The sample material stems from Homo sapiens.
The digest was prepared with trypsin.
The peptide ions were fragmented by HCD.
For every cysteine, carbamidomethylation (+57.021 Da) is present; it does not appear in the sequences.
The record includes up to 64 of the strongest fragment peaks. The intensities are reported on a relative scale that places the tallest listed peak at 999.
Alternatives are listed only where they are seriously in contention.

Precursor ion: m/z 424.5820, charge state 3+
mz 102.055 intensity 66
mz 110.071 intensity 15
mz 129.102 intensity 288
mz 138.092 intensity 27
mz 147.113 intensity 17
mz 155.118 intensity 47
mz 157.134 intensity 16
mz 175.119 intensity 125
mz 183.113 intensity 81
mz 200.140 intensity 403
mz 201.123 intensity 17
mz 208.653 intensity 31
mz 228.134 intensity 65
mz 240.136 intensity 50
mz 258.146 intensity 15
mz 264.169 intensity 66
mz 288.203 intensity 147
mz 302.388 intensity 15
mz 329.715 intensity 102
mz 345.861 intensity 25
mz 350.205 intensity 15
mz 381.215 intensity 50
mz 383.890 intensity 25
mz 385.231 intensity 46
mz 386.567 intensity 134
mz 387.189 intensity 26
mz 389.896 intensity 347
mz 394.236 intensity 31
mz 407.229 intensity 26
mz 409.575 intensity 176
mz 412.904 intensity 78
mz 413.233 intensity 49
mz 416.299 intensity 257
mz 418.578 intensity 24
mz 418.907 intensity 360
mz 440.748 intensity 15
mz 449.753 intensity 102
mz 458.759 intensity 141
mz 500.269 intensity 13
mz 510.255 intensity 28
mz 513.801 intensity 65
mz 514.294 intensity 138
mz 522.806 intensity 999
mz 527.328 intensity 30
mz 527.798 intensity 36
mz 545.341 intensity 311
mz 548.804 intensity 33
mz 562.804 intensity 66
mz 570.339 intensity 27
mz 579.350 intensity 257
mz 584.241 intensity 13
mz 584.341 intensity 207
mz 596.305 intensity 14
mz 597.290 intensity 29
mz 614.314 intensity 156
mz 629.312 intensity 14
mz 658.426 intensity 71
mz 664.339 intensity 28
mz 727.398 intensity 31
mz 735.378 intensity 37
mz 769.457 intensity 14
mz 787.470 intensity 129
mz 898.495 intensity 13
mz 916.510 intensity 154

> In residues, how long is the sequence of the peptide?
10 amino acid residues.

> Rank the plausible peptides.
NLKEEIEKLR 99%

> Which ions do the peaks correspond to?
* 102.055 = immonium E
* 175.119 = y1
* 200.140 = a2
* 208.653 = y3(2+)
* 228.134 = b2
* 240.136 = int(KE-18)
* 258.146 = int(KE)
* 264.169 = y4-18(2+)
* 288.203 = y2
* 329.715 = y5(2+)
* 385.231 = y6-18(2+)
* 386.567 = y9(3+)
* 387.189 = int(KEE)
* 394.236 = y6(2+)
* 416.299 = y3
* 418.578 = prec-18(3+)
* 418.907 = prec-17(3+)
* 449.753 = y7-18(2+)
* 458.759 = y7(2+)
* 500.269 = int(LKEE)
* 513.801 = y8-18(2+)
* 514.294 = y8-17(2+)
* 522.806 = y8(2+)
* 527.328 = y4-18
* 545.341 = y4
* 570.339 = y9-18(2+)
* 579.350 = y9(2+)
* 596.305 = b5-18
* 597.290 = b5-17
* 614.314 = b5
* 658.426 = y5
* 727.398 = b6
* 769.457 = y6-18
* 787.470 = y6
* 898.495 = y7-18
* 916.510 = y7